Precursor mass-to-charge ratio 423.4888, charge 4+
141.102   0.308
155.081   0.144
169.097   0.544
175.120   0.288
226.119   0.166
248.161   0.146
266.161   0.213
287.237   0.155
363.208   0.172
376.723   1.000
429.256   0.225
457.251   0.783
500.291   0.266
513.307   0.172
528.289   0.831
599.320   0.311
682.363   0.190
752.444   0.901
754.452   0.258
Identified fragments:
248.161 y2 +TK
513.307 y4 +HK
752.444 y7 +PAA
376.723 y7++
457.251 b5
528.289 b6 +A
599.320 b7 +A
682.363 b8-H2O
429.256 a5
500.291 a6
141.102 int AP-CO
169.097 int AP
266.161 int HK
Peptide matches:
1) RGATAAATAPAPAAHKTK, 0.90
PTMs: none; Calculated mass: 1689.9275 Da; Share of listed intensity explained: 83%; Bonds covered: 6 of 17; Taxon: Equus caballus; Observed mass: 1689.926 Da

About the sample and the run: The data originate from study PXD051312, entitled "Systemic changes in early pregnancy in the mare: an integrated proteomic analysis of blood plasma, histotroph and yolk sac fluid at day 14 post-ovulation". Organism(s): Equus caballus. The study examines systemic proteome changes in early equine pregnancy by comparing blood plasma from pregnant and non-pregnant Thoroughbred mares at day 14 after ovulation. Plasma results were aligned with proteomes of uterine fluid (histotroph) and conceptus yolk sac fluid from 14-day pregnant mares. The digest was prepared with trypsin. Fragmentation method: HCD.